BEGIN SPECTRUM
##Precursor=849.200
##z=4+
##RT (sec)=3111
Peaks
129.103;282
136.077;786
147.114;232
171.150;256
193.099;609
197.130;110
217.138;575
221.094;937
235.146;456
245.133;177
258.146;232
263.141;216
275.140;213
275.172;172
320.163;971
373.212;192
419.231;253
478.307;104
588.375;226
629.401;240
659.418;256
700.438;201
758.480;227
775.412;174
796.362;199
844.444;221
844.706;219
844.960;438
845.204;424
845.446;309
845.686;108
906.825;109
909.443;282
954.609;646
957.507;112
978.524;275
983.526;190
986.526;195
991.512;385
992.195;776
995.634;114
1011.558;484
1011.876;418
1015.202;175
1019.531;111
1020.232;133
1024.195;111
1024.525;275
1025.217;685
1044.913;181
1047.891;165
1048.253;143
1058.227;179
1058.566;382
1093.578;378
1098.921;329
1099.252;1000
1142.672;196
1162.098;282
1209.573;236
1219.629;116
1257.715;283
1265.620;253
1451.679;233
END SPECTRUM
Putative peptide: GYVVGQALQLHADVENQSGK[+42.0106]DTSPVVASLLQK [fairly high, 85%] or [+42.0106]-GYVVGQALQLHADVENQSGKDTSPVVASLLQK [very low, 5%]
Positional isomers that this scan does not fully resolve.
Modifications: acetylation on K20
Molecular formula: C148H241N41O50
Calculated mass: 3392.7576 Da
Backbone bonds with an ion: 11 of 31
Protein's organism: Homo sapiens
Residues the ladder does not order: G1-Y2, G5-K20, T22-S23, P24-V25, S28-L30
Fragment assignments for the leading candidate:
320.163: b3
221.094: b2
136.077: Y immonium
954.609: y9
193.099: a2
1011.558: b10-H2O
844.960: precursor-H2O^4 M+1
845.204: precursor-H2O^4 M+2
1058.566: y30^3
1257.715: y12
129.103: y1-H2O
659.418: y6
419.231: b4
147.114: y1
258.146: y2-NH3
758.480: y7
588.375: y5
844.706: precursor-H2O^4
1142.672: y11
275.172: y2

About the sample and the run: In terms of species, the sample is from Homo sapiens. Protease: trypsin. Precursors were fragmented using HCD.